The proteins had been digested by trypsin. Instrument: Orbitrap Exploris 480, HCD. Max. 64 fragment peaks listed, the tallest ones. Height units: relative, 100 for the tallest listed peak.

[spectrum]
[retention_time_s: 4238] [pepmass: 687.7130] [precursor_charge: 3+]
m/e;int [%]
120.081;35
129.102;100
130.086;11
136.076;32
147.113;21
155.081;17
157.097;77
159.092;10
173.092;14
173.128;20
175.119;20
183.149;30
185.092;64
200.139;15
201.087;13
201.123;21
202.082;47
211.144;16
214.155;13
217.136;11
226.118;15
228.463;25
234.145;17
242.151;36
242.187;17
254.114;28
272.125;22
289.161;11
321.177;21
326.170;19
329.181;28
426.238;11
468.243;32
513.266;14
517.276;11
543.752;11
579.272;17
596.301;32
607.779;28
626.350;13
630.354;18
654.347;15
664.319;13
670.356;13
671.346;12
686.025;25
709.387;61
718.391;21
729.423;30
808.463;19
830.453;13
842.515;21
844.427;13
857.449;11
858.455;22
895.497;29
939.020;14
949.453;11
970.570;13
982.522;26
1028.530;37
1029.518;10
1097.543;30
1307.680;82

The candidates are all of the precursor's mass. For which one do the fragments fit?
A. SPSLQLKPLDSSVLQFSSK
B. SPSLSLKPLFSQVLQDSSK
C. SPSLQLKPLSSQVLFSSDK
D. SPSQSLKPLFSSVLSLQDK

A = SPSLQLKPLDSSVLQFSSK.

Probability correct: 99%
Assigned peaks: y1-H2O = 129.102 | y12 = 1307.680 | a2 = 157.097 | b2 = 185.092 | y6 = 709.387 | internal LQ = 242.151 | Imm-F = 120.081 | y4 = 468.243 | y5 = 596.301 | y10 = 1097.543 | internal PL-CO = 183.149 | b3-H2O = 254.114 | internal SLQ = 329.181 | y9 = 982.522 | b3 = 272.125 | internal SL = 201.123 | y1 = 147.113 | y3 = 321.177 | y13(2+) = 718.391 | internal SL-CO = 173.128 | y7 = 808.463 | internal PLD = 326.170 | y5-NH3 = 579.272 | y2 = 234.145 | internal LK = 242.187 | internal PL = 211.144 | y12(2+) = 654.347 | b5 = 513.266 | y17(2+) = 939.020 | y15-NH3(2+) = 830.453 | b6 = 626.350 | internal LQ-CO = 214.155 | y1-NH3 = 130.086